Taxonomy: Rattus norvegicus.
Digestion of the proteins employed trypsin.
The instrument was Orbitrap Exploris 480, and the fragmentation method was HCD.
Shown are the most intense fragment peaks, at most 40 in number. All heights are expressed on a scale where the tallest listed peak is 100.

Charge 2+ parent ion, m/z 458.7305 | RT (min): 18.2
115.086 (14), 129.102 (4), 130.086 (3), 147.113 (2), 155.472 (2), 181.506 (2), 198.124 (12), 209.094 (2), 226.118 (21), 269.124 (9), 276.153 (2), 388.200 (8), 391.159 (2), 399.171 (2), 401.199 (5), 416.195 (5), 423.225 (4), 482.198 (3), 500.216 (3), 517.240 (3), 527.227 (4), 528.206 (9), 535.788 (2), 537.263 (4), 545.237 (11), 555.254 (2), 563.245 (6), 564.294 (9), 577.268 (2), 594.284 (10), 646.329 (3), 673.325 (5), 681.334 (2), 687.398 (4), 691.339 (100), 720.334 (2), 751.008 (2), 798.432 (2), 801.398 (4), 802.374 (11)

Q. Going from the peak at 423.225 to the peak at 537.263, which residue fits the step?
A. Observed difference: 114.038. Matching residue: asparagine (N). Residue mass: 114.043.

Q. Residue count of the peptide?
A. 8 residues long.

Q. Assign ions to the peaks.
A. y1+ +K at 147.11, y2+ +E at 276.15, y3+ +F at 423.23, y4+ +N at 537.26, y5+ +G at 594.28, y6+ +P at 691.34, b2+ +PQ at 226.12, y1-H2O+ at 129.10, y1-NH3+ at 130.09, y5-NH3+ at 577.27, y6-H2O+ at 673.33, y7-H2O+ at 801.40, y7-NH3+ at 802.37, y7-H2O++ at 401.20, b2-NH3+ at 209.09, a2+ at 198.12, internal PGN at 269.12, internal NFE at 391.16, internal PGNF at 416.20, internal PGNFE at 545.24

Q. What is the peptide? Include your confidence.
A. PQPGNFEK
Chance of being right: 99%

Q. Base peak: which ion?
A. The peak at m/z 691.339 comes from y6+, that is, the last 6 residues (PGNFEK), charge 1+.

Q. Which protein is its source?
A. Sorting and assembly machinery component 50 homolog (Samm50, Q6AXV4), residues 179 to 186.

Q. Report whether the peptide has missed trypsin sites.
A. Missed cleavages: none.

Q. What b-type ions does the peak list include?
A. b2.